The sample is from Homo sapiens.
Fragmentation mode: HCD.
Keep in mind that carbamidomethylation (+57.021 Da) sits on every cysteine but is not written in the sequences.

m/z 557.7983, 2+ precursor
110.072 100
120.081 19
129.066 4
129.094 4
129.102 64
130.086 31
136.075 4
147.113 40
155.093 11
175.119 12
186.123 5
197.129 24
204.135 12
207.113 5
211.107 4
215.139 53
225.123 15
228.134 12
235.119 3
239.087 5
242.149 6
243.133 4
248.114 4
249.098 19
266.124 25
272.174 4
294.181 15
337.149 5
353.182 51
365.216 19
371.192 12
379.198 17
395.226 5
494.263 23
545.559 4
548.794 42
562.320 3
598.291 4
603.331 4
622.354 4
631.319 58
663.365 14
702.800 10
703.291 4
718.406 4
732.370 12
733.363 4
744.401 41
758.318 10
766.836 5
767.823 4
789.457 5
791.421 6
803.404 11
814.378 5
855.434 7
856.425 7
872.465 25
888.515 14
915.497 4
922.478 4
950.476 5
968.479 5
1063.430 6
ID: ELQLHEAFK - 99%
Theoretical neutral mass: 1113.5819 Da | Error: +0.2 ppm | Cleavages seen: 7 of 8 | Source protein: Zinc finger and BTB domain-containing protein 48 (ZBTB48, P10074) | Taxon: Homo sapiens | Measured neutral mass: 1113.582 Da | Residues the ladder does not order: E1-L2
Peak labels:
m/z 110.07: immonium H
m/z 129.10: y1-H2O
m/z 631.32: y5
m/z 215.14: a2
m/z 353.18: b3-H2O
m/z 548.79: precursor-H2O(2+)
m/z 744.40: y6
m/z 147.11: y1
m/z 130.09: y1-NH3
m/z 872.47: y7
m/z 494.26: y4
m/z 365.22: y3
m/z 120.08: immonium F
m/z 225.12: b2-H2O
m/z 294.18: y2
m/z 732.37: b6-H2O
m/z 371.19: b3
m/z 803.40: b7-H2O
m/z 855.43: y7-NH3
m/z 242.15: internal LQ
m/z 968.48: b8
m/z 950.48: b8-H2O
m/z 603.33: b5-H2O
m/z 243.13: b2